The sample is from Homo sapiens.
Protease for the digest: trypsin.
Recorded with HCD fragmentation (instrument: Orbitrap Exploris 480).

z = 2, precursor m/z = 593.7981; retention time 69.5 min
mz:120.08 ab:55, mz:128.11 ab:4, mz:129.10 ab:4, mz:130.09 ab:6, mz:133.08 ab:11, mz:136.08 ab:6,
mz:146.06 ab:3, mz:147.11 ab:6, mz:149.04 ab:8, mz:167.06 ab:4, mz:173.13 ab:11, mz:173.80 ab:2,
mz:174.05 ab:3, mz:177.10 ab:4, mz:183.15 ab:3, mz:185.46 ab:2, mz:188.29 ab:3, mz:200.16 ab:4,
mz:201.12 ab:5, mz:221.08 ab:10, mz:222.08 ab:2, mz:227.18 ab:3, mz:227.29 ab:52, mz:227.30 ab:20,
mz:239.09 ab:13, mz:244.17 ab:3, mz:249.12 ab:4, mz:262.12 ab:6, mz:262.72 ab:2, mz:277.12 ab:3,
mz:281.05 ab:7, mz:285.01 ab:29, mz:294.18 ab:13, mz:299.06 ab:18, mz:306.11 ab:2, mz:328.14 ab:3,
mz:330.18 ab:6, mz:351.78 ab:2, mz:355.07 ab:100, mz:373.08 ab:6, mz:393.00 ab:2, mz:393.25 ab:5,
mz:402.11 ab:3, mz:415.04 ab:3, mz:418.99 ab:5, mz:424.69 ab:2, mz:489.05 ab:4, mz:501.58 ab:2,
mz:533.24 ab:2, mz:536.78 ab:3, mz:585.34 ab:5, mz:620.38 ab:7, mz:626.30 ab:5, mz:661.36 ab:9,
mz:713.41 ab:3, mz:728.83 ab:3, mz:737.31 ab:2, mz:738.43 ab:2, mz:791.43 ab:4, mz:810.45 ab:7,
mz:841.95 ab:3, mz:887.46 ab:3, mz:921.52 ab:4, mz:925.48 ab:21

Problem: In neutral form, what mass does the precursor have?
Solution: Taking the proton mass 1.00728 off the m/z and then multiplying by 2 gives 1185.582 Da.

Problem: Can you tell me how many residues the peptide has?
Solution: 10 residues in total.

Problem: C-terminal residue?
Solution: Lysine, i.e. K.

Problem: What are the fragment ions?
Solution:
mz,ion
120.08,immonium F
129.10,y1-H2O
130.09,y1-NH3
147.11,y1
262.12,b3
294.18,y2
393.25,y3
533.24,int. DW(kyn)NL
536.78,y8++
620.38,y5
810.45,y6
925.48,y7

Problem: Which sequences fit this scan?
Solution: GGFDW(kyn)NLVFK
Probability: 0.90

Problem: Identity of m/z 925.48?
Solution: The peak at m/z 925.48 is y7: the last 7 residues (DWNLVFK), charge 1+.

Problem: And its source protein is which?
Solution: Polypeptide N-acetylgalactosaminyltransferase 2 (GALNT2, Q10471), residues 272 to 281.

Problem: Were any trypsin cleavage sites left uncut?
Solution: No, none.

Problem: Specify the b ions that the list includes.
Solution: b3.